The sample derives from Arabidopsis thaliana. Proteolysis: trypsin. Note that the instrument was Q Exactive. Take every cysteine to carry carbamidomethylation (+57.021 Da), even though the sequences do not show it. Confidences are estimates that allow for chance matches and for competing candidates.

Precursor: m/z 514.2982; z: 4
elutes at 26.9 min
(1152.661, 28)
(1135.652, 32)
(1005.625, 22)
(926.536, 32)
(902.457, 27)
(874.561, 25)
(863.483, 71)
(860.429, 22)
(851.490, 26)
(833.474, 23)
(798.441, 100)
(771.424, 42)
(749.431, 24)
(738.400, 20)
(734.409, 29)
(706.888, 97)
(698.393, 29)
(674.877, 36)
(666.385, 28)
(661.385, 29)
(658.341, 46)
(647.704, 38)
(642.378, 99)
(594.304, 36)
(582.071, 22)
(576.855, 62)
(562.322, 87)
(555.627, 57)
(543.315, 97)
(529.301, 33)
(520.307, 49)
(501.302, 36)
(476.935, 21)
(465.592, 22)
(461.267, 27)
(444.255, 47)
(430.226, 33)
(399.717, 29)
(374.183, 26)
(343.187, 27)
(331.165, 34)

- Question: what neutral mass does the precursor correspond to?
  Multiplying (m/z − 1.00728) by 4 gives a neutral mass of 2053.164 Da.

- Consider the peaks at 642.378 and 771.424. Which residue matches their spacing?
  The peaks are 129.046 apart, matching glutamate (E) with residue mass 129.043.

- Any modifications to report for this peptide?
  None.

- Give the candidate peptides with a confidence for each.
  ISKDVVEMLLKHVTTVKN
How sure: 99%

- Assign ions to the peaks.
  - y7²⁺, 399.717
- int. SKDV, 430.226
- y4, 461.267
- y9²⁺, 520.307
- b5, 543.315
- y5, 562.322
- y10²⁺, 576.855
- b6, 642.378
- y17³⁺, 647.704
- y6, 661.385
- y12-NH3²⁺, 698.393
- y12²⁺, 706.888
- b13-NH3²⁺, 738.400
- b7, 771.424
- y7, 798.441
- y15²⁺, 863.483
- b8, 902.457
- y8, 926.536